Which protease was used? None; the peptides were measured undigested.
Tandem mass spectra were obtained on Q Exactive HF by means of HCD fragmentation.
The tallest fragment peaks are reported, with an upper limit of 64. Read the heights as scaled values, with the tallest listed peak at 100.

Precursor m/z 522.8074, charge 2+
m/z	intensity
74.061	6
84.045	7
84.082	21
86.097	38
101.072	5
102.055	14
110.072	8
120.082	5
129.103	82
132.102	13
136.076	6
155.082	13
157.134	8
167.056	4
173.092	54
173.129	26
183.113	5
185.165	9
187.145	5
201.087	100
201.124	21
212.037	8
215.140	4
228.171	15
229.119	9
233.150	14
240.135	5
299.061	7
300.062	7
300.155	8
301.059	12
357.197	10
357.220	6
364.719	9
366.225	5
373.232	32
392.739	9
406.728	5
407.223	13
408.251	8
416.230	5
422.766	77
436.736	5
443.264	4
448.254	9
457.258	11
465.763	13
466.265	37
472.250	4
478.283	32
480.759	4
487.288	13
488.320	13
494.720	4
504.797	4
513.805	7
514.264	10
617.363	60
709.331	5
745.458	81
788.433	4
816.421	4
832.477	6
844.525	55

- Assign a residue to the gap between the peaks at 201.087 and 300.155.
  Taking the difference yields 99.068, in agreement with valine (V), residue mass 99.068.

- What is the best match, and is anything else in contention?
  AEVKERVTL (secure, 99%)

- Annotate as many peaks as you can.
  201.087: b2; 745.458: y6; 422.766: y7^2; 617.363: y5; 844.525: y7; 173.092: a2; 86.097: immonium L/I; 478.283: y8-H2O^2; 373.232: y6^2; 173.129: internal VT-CO; 84.082: immonium K-NH3; 201.124: internal VT; 228.171: internal VK; 233.150: y2; 102.055: immonium E; 132.102: y1; 487.288: y8^2; 488.320: y4; 457.258: b8^2; 357.197: b6^2; 448.254: b8-H2O^2; 364.719: y6-NH3^2; 229.119: internal EV; 300.155: b3; 84.045: immonium E-H2O; 513.805: prec-H2O^2; 74.061: immonium T; 183.113: internal VT-H2O; 215.140: y2-H2O

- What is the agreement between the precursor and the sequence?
  Calculated m/z 522.8060 implies an error of +2.6 ppm.

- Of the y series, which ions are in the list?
  y1, y2, y4, y5, y6, y7 and y8.